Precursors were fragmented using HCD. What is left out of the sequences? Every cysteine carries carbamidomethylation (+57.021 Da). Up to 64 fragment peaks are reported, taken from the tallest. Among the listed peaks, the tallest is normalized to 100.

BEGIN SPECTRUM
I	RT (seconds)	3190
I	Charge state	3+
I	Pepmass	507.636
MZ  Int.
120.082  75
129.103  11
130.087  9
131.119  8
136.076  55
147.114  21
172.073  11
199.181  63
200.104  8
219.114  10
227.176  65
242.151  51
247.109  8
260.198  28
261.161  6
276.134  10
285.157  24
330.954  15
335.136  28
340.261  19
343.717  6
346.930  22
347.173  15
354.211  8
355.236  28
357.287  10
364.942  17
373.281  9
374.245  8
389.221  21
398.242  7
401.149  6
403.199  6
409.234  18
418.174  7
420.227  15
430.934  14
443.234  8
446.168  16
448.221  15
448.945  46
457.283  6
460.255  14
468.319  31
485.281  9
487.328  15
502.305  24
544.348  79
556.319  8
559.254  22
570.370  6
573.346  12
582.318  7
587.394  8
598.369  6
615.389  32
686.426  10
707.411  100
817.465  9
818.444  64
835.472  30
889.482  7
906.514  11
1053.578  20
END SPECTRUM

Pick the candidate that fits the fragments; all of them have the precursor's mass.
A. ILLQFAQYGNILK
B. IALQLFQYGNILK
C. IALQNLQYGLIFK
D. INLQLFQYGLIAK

Option: A; peptide: ILLQFAQYGNILK. Matching b and y ions: 15 for A, 9 for B, 1 for C and 1 for D.

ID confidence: 0.99
Fragment annotation:
imm F: 120.08
y1-H2O: 129.10
y1-NH3: 130.09
imm Y: 136.08
y1: 147.11
internal GN: 172.07
a2: 199.18
internal AQ: 200.10
internal FA: 219.11
b2: 227.18
internal LQ: 242.15
y2: 260.20
internal QF: 276.13
internal GNI: 285.16
internal YGN: 335.14
b3: 340.26
internal QFA: 347.17
y6++: 354.21
internal LLQ: 355.24
y3: 373.28
internal LQF: 389.22
internal GNIL: 398.24
internal YGNI: 448.22
internal LQFA: 460.26
b4: 468.32
y4: 487.33
internal LLQF: 502.31
y5: 544.35
a5: 587.39
b5: 615.39
b6: 686.43
y6: 707.41
y7-NH3: 818.44
y7: 835.47
y8-NH3: 889.48
y8: 906.51
y9: 1053.58